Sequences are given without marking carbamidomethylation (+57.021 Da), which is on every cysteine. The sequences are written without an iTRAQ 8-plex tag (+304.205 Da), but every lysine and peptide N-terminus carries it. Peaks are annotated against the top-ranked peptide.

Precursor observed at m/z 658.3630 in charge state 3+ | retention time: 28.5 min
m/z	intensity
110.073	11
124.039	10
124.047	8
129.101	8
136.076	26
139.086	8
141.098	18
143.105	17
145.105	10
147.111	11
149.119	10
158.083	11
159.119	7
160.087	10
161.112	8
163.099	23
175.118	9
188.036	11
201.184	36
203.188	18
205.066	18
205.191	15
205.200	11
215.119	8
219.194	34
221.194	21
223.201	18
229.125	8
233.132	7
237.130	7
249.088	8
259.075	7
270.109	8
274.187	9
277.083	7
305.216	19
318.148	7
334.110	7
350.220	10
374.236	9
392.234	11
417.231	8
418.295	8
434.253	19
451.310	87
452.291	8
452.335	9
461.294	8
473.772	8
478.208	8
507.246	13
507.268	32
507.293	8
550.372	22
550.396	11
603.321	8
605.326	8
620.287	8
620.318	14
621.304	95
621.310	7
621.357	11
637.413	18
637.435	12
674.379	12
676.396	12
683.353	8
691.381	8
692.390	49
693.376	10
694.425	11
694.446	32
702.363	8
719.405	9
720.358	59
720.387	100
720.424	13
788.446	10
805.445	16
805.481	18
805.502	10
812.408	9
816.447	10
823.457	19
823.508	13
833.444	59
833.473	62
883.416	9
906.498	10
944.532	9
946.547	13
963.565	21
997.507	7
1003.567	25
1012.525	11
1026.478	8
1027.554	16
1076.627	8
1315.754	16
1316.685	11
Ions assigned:
m/z 451.31: y1 +K
m/z 550.40: y2 +V
m/z 637.41: y3 +S
m/z 694.45: y4 +G
m/z 1027.55: y7 +GM[Oxidation]E
m/z 507.27: b2 +SD
m/z 621.31: b3 +N
m/z 720.39: b4 +V
m/z 833.47: b5 +L
m/z 946.55: b6 +L
m/z 1003.57: b7 +G
m/z 805.48: y5-H2O
m/z 1076.63: y8-CH4SO
m/z 702.36: b4-H2O
m/z 816.45: b5-NH3
m/z 318.15: internal LGM[Oxidation]
Leading candidate: SDNVLLGM[Oxidation]EGSVK (99%)
Modifications: oxidation on M8
Chemical formula: C70[13C]14H145N21[15N]2O28S
Calculated mass: 1972.0761 Da
Mass error: -4.5 ppm
Share of listed intensity explained: 27%
Organism: Felis catus
Precursor neutral mass: 1972.067 Da
Residues whose order the peaks leave open: S1-D2, M8-E9

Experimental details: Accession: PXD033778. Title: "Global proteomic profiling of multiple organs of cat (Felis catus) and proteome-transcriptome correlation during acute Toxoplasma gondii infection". Sample origin: Felis catus. Conditions of this sample: time: 7 days post-infection. Protease for the digest: trypsin. Spectra were acquired on TripleTOF 5600.